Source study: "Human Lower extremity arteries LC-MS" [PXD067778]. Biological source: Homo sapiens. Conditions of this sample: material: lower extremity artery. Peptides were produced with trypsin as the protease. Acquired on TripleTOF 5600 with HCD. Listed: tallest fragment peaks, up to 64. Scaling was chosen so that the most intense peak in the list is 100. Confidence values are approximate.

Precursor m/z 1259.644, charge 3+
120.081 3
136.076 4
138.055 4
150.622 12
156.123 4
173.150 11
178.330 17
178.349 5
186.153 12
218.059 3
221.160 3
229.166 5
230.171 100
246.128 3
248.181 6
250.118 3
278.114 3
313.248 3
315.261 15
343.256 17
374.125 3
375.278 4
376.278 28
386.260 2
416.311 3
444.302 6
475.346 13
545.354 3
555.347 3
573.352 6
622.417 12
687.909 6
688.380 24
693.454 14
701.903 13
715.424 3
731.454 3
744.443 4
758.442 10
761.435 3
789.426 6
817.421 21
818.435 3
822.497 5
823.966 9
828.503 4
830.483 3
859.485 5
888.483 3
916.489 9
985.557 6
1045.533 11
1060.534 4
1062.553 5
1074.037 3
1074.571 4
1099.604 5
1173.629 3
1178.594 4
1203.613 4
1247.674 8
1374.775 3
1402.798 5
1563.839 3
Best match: (+229.16)-LTEDEVEK(+229.16)LMAGQEDSNGC(+57.02)INYEAFVK(+229.16) (99%)
Modified residues: a TMT 6/10/11-plex tag on the N-terminus, a TMT 6/10/11-plex tag on K8, carbamidomethylation on C19 and a TMT 6/10/11-plex tag on K27; Chemical formula: C155[13C]12H265N36[15N]3O55S2; Share of listed intensity explained: 70%; Bonds covered: 18 of 26; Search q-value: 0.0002
Annotated peaks:
120.081 3 imm(F)
136.076 4 imm(Y)
138.055 4 unassigned
150.622 12 unassigned
156.123 4 unassigned
173.150 11 unassigned
178.330 17 unassigned
178.349 5 unassigned
186.153 12 unassigned
218.059 3 internal-GC(+57.02)
221.160 3 unassigned
229.166 5 unassigned
230.171 100 cleaved tag
246.128 3 unassigned
248.181 6 unassigned
250.118 3 internal-NY-CO
278.114 3 internal-NY
313.248 3 unassigned
315.261 15 a1
343.256 17 b1
374.125 3 internal-EDE
375.278 4 unassigned
376.278 28 y1
386.260 2 unassigned
416.311 3 a2
444.302 6 b2
475.346 13 y2
545.354 3 a3
555.347 3 b3-H2O
573.352 6 b3
622.417 12 y3
687.909 6 unassigned
688.380 24 b4
693.454 14 y4
701.903 13 b8^2+
715.424 3 internal-EVEK(+229.16)
731.454 3 unassigned
744.443 4 unassigned
758.442 10 b9^2+
761.435 3 unassigned
789.426 6 a5
817.421 21 b5
818.435 3 unassigned
822.497 5 y5
823.966 9 b10^2+
828.503 4 unassigned
830.483 3 unassigned
859.485 5 b11^2+
888.483 3 unassigned
916.489 9 b6
985.557 6 y6
1045.533 11 b7
1060.534 4 unassigned
1062.553 5 unassigned
1074.037 3 unassigned
1074.571 4 unassigned
1099.604 5 y7
1173.629 3 unassigned
1178.594 4 unassigned
1203.613 4 unassigned
1247.674 8 unassigned
1374.775 3 unassigned
1402.798 5 b8
1563.839 3 unassigned